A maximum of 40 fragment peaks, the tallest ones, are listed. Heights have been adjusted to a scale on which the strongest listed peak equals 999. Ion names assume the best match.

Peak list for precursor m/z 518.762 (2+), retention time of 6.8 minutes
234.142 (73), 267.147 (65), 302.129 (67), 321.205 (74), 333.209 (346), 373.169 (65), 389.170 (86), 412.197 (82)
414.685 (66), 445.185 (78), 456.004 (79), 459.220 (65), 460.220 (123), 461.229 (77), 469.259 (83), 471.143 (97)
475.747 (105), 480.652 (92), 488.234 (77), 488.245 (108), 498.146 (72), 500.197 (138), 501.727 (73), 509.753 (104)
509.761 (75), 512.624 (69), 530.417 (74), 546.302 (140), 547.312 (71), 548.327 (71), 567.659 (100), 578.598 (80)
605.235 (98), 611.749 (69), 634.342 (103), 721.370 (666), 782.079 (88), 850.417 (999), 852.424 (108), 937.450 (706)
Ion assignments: {"y2": 234.14, "y3": 333.21, "y5": 547.31, "y6": 634.34, "y7": 721.37, "y8": 850.42, "y9": 937.45, "b6": 605.24, "y9-H2O++": 460.22, "p-H2O++": 509.75}
Top hit: VSESSDVVSK
Match probability: 99%
Intensity explained: 57%
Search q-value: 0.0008
Observed mass: 1035.509 Da
Order not fixed by the main ion series: S9-K10

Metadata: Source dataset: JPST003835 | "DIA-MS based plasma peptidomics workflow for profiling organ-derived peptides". Species of origin: Mus musculus. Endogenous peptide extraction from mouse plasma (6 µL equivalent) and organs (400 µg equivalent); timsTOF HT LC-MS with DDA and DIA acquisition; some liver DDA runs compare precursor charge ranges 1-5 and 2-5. Sample details: material: pancreas; extract: endogenous peptide extract. The analysis was done without digesting the sample with a protease. Instrument for these spectra: timsTOF HT.